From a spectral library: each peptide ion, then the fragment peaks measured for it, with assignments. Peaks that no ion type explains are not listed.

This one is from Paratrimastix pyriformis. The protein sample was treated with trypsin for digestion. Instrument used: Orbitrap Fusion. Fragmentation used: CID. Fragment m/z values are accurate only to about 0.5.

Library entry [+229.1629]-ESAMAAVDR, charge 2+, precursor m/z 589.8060
<peaks>
(175.2, 17.3) y1
(273.2, 9.8) y2-NH3
(331.3, 10.1) a1
(359.3, 16.1) b1
(360.1, 4.1) b1 13C
(372.3, 3.8) y3-NH3
(446.3, 5.7) b2
(460.1, 4.1) y4
(489.3, 3.1) a3
(517.3, 12.0) b3
(531.3, 6.6) y5
(580.8, 34.4) parent-H2O 2+
(648.3, 17.8) b4
(662.3, 4.9) y6
(719.4, 30.6) b5
(733.4, 10.1) y7
(790.5, 46.2) b6
(820.5, 32.2) y8
(889.6, 27.5) b7
(1004.6, 100.0) b8
</peaks>
ID confidence: very high

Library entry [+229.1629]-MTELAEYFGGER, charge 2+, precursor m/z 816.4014
<peaks>
(361.2, 25.8) y3 or b1
(591.2, 49.9) b3
(686.6, 24.5) b4-H2O
(728.3, 61.8) y6
(775.4, 49.5) b5
(807.4, 100.0) parent-H2O 2+
(857.2, 28.1) y7
(904.5, 72.0) b6
(928.4, 27.5) y8
(1041.6, 40.9) y9
(1067.6, 38.2) b7
(1170.7, 27.5) y10
(1214.7, 30.2) b8
(1271.8, 36.9) y11
(1457.9, 33.5) b11
</peaks>
ID confidence: very high

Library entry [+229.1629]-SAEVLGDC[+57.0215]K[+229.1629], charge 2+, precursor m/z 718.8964
<peaks>
(376.3, 15.0) y1
(517.2, 35.6) b3
(536.3, 97.0) y2
(616.4, 45.8) b4
(709.9, 89.5) parent-H2O 2+
(821.5, 33.7) y5
(901.5, 100.0) b7
(920.5, 24.0) y6
</peaks>
ID confidence: very high

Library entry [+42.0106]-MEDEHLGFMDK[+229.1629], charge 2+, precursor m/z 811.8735
<peaks>
(376.3, 23.8) y1
(491.3, 11.3) y2
(538.8, 19.3) y7 2+
(547.2, 2.1) b4
(594.2, 8.3) y8-H2O 2+
(603.3, 13.0) y8 2+
(622.3, 26.7) y3
(660.8, 9.4) y9 2+
(666.2, 3.2) b5-H2O
(684.2, 60.1) b5
(685.3, 5.3) b5 13C
(716.3, 2.7) y10-H2O 2+
(725.3, 8.6) y10 2+
(769.4, 23.1) y4
(797.3, 38.4) b6
(798.4, 3.8) b6 13C
(802.9, 19.9) parent-H2O 2+
(826.4, 100.0) y5
(854.3, 14.4) b7
(939.6, 46.7) y6
(973.6, 5.4) a8
(1001.5, 15.7) b8
(1076.6, 8.3) y7
(1132.5, 6.6) b9
(1247.6, 15.0) b10
(1248.6, 1.8) b10 13C
</peaks>
ID confidence: very high